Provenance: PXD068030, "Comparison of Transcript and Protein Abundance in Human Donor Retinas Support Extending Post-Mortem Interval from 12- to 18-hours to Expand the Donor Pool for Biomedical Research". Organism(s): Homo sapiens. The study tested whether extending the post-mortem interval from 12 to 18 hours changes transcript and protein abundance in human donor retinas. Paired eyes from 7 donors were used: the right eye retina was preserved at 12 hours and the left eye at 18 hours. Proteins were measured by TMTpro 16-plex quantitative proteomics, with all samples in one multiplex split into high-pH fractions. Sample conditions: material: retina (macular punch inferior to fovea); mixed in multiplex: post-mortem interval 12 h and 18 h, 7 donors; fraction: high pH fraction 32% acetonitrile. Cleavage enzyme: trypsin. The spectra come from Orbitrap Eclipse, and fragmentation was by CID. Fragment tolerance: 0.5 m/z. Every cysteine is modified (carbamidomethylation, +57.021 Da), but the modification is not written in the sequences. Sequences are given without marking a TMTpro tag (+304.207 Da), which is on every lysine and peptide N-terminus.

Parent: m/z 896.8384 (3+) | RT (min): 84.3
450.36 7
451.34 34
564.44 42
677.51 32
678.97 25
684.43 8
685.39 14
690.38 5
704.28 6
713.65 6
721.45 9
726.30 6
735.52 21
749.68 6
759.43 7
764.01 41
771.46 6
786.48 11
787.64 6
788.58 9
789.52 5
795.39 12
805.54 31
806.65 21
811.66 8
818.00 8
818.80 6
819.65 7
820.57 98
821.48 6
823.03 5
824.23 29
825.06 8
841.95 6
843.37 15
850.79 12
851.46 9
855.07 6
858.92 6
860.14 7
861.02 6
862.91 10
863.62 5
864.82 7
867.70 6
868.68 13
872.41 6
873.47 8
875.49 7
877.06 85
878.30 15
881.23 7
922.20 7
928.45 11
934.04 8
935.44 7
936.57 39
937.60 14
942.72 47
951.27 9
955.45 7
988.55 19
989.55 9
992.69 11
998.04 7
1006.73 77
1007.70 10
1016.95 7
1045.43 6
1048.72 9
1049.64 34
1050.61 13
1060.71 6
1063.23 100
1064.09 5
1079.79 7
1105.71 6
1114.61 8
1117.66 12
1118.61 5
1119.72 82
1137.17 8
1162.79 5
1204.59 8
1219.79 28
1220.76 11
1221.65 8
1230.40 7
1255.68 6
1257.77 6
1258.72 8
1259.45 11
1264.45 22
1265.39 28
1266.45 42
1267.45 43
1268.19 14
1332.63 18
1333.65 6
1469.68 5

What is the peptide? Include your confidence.
1. NLNLNDESQHGLLMQLLK | 99%

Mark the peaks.
451.34 [y1+] | 564.44 [y2+] | 677.51 [y3+] | 678.97 [y9++] | 735.52 [b10++] | 759.43 [b4+] | 764.01 [b11++] | 786.48 [y11++] | 788.58 [y4-NH3+] | 789.52 [y4-NH3+ iso1] | 805.54 [y4+] | 806.65 [y4+ iso1] | 811.66 [b12-H2O++] | 820.57 [b12++] | 851.46 [y12++] | 873.47 [b5+] | 877.06 [b13++] | 936.57 [y5+] | 937.60 [y5+ iso1] | 942.72 [b14++] | 988.55 [b6+] | 989.55 [b6+ iso1] | 1006.73 [b15++] | 1049.64 [y6+] | 1050.61 [y6+ iso1] | 1063.23 [b16++] | 1117.66 [b7+] | 1118.61 [b7+ iso1] | 1119.72 [b17++] | 1162.79 [y7+] | 1204.59 [b8+] | 1219.79 [y8+] | 1220.76 [y8+ iso1] | 1332.63 [b9+] | 1333.65 [b9+ iso1] | 1469.68 [b10+]

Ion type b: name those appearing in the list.
b4, b5, b6, b7, b8, b9, b10, b11, b12, b13, b14, b15, b16 and b17.